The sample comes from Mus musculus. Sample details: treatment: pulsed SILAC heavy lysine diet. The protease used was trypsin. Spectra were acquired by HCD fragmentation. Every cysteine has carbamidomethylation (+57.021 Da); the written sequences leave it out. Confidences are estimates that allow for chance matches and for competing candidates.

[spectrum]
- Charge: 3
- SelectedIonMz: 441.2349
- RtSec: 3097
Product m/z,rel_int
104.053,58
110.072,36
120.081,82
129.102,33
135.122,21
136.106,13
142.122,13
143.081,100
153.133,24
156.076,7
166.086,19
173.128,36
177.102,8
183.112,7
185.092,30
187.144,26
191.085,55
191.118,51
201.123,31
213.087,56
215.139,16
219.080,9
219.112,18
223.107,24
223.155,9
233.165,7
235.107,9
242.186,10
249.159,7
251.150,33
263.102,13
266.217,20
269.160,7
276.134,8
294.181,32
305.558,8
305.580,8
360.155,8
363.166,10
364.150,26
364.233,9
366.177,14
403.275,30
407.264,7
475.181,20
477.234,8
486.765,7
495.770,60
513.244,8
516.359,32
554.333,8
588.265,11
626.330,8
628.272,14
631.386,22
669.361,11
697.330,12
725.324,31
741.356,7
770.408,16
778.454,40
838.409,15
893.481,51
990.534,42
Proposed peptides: {"ISMPDFDLHLK(+6)": "99%"}
Modified residues: a heavy SILAC label on K11; Monoisotopic mass: 1320.6843 Da; Error: -1.1 ppm; Explained intensity: 63%; Source protein: AHNAK nucleoprotein (Ahnak, E9Q616); Protein's organism: Mus musculus; Neutral mass: 1320.683 Da
Assignments: 153.133 = y1; 266.217 = y2; 403.275 = y3; 516.359 = y4; 631.386 = y5; 778.454 = y6; 893.481 = y7; 990.534 = y8; 495.770 = y8++; 201.123 = b2; 135.122 = y1-H2O; 136.106 = y1-NH3; 486.765 = y8-H2O++; 183.112 = b2-H2O; 173.128 = a2; 185.092 = internal PD-CO; 191.085 = internal SM-CO; 213.087 = internal PD; 219.080 = internal SM; 223.155 = internal LH-CO; 235.107 = internal DF-CO; 251.150 = internal LH; 263.102 = internal DF; 360.155 = internal PDF; 364.233 = internal LHL; 366.177 = internal DLH; 475.181 = internal PDFD; 513.244 = internal FDLH; 588.265 = internal PDFDL; 725.324 = internal PDFDLH; 104.053 = immonium M; 110.072 = immonium H; 120.081 = immonium F